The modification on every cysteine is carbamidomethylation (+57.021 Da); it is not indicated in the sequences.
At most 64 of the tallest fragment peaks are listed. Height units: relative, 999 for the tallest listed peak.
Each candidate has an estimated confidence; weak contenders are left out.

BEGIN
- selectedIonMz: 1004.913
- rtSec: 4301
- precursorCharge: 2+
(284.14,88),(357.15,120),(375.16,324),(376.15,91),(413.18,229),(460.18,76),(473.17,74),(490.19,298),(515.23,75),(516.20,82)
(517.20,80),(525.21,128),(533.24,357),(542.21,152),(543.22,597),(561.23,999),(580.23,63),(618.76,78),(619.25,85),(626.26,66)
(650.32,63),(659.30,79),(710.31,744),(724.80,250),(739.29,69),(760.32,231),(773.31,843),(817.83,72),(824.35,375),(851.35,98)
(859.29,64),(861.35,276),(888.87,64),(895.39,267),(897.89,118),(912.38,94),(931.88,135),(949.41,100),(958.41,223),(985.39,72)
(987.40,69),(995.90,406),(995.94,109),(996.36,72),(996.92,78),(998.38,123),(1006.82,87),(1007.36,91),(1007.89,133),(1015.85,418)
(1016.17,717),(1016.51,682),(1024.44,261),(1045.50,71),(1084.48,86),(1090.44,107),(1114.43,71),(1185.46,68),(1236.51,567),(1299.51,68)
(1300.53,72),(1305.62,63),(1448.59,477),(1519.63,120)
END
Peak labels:
y2	284.14
y3	413.18
y4	542.21
y11	1236.51
y11^2	618.76
y13	1448.59
y13^2	724.80
y14	1519.63
y14^2	760.32
y15^2	817.83
y16^2	861.35
b4	490.19
b5	561.23
b7	773.31
b17^2	931.88
b3-18	357.15
b5-18	543.22
a5	533.24
p-18^2	995.90
Rank 1: WTSDAPDADEANPPEEHQ
Est. probability: 99%
PTMs: none | Formula: C84H117N23O35 | Matched intensity: 47% | Bond coverage: 9 of 17 | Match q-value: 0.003 | Source protein: 14-3-3 domain-containing protein (BJG266_LOCUS13624, A0A814XEX3) | Stretches of unproven order: W1-T2, P6-D7, A8-P14

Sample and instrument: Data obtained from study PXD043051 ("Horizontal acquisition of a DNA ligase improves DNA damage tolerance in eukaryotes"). The sample comes from Adineta vaga. The sample: material: whole animal soluble protein extract. Enzyme: trypsin. What were the spectra measured on? timsTOF Pro.